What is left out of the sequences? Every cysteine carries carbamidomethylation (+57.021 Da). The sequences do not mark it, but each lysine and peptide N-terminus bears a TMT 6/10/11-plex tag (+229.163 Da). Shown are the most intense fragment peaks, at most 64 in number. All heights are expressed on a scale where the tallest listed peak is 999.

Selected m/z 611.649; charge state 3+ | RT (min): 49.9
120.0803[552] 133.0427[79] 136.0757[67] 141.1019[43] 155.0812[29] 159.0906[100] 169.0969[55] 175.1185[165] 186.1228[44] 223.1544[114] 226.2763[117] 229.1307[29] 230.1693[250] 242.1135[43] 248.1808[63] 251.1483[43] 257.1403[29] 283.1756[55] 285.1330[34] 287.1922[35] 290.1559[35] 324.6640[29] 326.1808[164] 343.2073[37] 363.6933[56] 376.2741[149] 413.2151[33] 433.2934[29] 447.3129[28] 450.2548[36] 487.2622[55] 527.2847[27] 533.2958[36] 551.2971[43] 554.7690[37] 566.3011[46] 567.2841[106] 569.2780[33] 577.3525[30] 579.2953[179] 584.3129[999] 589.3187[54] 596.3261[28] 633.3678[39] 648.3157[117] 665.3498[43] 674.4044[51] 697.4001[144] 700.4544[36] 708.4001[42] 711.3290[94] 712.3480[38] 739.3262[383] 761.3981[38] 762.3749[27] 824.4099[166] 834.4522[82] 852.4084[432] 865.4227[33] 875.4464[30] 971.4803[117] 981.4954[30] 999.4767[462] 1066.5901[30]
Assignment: GYECLFHIPGSPAR (99%)
Molecular formula: C80[13C]4H126N21[15N]O22S
Calculated mass: 1831.9242 Da
Bond coverage: 11 of 13
Source protein: Plexin-A1 (PLXNA1, Q9UIW2)
Neutral mass: 1831.925 Da
Assignments:
| m/z | ion |
|---|---|
| 175.12 | y1 +R |
| 343.21 | y3 +PA |
| 487.26 | y5 +GS |
| 584.31 | y6 +P |
| 697.40 | y7 +I |
| 834.45 | y8 +H |
| 287.19 | b1 +G |
| 450.25 | b2 +Y |
| 579.30 | b3 +E |
| 739.33 | b4 +C |
| 852.41 | b5 +L |
| 999.48 | b6 +F |
| 229.13 | y2-NH3 |
| 326.18 | y3-NH3 |
| 413.22 | y4-NH3 |
| 566.30 | y6-H2O |
| 567.28 | y6-NH3 |
| 551.30 | a3 |
| 711.33 | a4 |
| 824.41 | a5 |
| 971.48 | a6 |
| 141.10 | internal PA-CO |
| 155.08 | internal PG |
| 169.10 | internal PA |
| 223.15 | internal HI-CO |
| 242.11 | internal PGS |
| 251.15 | internal HI |
| 257.14 | internal FH-CO |
| 285.13 | internal FH |
| 120.08 | imm F |
| 133.04 | imm C(cam) |
| 136.08 | imm Y |
| 230.17 | tag ion |

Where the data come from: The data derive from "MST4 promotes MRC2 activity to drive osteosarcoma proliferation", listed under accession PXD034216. Origin (species): Homo sapiens. Sample details: strain: SaOS-2; material: osteosarcoma cells; tmt mix: MST4 overexpression and empty vector control, three replicates each. The digesting enzyme was trypsin. Instrument: Orbitrap Fusion; fragmentation: HCD.